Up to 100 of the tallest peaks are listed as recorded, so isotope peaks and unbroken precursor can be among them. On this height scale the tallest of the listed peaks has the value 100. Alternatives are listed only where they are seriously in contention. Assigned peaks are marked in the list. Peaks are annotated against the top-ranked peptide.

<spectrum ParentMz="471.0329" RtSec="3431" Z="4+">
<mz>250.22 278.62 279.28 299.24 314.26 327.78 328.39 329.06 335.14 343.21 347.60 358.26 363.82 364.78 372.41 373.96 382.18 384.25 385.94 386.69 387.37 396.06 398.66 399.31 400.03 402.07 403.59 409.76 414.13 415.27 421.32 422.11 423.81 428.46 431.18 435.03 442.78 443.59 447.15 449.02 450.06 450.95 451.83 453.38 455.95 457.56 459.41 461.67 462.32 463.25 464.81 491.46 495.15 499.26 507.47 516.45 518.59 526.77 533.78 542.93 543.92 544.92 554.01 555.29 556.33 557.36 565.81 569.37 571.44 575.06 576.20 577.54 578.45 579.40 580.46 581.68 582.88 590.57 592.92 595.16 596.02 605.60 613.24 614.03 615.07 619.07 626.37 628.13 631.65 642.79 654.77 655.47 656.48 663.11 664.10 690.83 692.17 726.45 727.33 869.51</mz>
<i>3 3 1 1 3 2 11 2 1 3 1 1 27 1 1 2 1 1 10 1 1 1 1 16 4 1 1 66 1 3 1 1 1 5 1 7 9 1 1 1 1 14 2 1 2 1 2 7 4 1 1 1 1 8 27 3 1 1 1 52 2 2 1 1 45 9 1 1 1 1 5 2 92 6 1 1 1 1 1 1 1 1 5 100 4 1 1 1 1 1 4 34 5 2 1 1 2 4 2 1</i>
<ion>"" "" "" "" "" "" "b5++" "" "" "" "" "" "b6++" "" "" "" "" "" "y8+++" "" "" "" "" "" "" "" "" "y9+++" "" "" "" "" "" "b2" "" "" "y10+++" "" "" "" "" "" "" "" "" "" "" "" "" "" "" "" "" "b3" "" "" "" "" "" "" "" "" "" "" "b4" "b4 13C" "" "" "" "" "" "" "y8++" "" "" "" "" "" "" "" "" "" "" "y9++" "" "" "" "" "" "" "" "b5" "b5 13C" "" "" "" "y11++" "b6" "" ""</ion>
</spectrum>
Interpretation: [TMT6plex]-VVAGVATALGHK[TMT6plex]YH (confidence 98%)
PTMs: a TMT 6/10/11-plex tag on the N-terminus and a TMT 6/10/11-plex tag on K12 | Formula: C81[13C]8H143N21[15N]2O21 | Calculated monoisotopic mass: 1880.1038 Da | Cleavages seen: 5 of 13 | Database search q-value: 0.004 | Organism: Mus musculus | Neutral mass: 1880.102 Da | Residues the ladder does not order: V1-V2, T7-H14

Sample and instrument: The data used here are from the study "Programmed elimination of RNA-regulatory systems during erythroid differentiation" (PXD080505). The study's record names Homo sapiens and Mus musculus. The sample: material: sorted blood reticulocytes; method: TMT multiplexed, SPS-MS3 with FAIMS; fraction: BPRP fraction 07. Proteolytic enzyme: trypsin. Fragmentation was carried out by CID. The fragment scans are low resolution (about ±0.5 m/z).